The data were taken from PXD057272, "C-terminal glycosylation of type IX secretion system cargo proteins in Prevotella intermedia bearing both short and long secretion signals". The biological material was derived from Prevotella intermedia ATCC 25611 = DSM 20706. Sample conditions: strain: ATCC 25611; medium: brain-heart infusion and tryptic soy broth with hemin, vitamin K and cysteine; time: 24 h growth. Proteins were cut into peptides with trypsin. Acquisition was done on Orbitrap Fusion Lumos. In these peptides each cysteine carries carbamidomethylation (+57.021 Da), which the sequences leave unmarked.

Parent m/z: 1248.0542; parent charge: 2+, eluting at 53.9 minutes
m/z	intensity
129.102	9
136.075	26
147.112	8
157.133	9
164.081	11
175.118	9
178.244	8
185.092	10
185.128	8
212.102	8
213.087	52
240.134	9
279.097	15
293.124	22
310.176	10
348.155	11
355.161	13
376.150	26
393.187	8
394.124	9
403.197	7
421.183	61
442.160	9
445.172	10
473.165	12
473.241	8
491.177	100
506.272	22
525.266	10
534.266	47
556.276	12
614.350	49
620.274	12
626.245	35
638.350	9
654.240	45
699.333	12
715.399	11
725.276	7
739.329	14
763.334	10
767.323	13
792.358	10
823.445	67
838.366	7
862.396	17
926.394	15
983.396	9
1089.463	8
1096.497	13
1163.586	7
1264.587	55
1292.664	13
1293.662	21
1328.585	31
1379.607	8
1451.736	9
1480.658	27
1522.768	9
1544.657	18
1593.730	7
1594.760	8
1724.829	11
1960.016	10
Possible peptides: {"AIPDYDYITDPAAYYE[Methyl]M[Oxidation]YYK": "90%"}
Modifications: methylation on E16 and oxidation on M17
Monoisotopic mass: 2494.0926 Da
Precursor error: +0.5 ppm
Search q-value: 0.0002
Identified fragments:
129.102	9	y1-H2O
136.075	26	immonium Y
147.112	8	y1
157.133	9	a2
164.081	11	unassigned
175.118	9	unassigned
178.244	8	unassigned
185.092	10	unassigned
185.128	8	b2
212.102	8	unassigned
213.087	52	unassigned
240.134	9	unassigned
279.097	15	unassigned
293.124	22	unassigned
310.176	10	y2
348.155	11	unassigned
355.161	13	unassigned
376.150	26	unassigned
393.187	8	unassigned
394.124	9	unassigned
403.197	7	unassigned
421.183	61	unassigned
442.160	9	unassigned
445.172	10	unassigned
473.165	12	unassigned
473.241	8	y3
491.177	100	unassigned
506.272	22	unassigned
525.266	10	unassigned
534.266	47	unassigned
556.276	12	y4-CH4SO
614.350	49	unassigned
620.274	12	y4
626.245	35	unassigned
638.350	9	unassigned
654.240	45	unassigned
699.333	12	y5-CH4SO
715.399	11	unassigned
725.276	7	unassigned
739.329	14	unassigned
763.334	10	y5
767.323	13	unassigned
792.358	10	unassigned
823.445	67	unassigned
838.366	7	b7
862.396	17	y6-CH4SO
926.394	15	y6
983.396	9	unassigned
1089.463	8	y7
1096.497	13	y8-CH4SO
1163.586	7	unassigned
1264.587	55	b11
1292.664	13	unassigned
1293.662	21	unassigned
1328.585	31	y10
1379.607	8	y11-CH4SO
1451.736	9	unassigned
1480.658	27	y12-CH4SO
1522.768	9	unassigned
1544.657	18	y12
1593.730	7	unassigned
1594.760	8	unassigned
1724.829	11	unassigned
1960.016	10	unassigned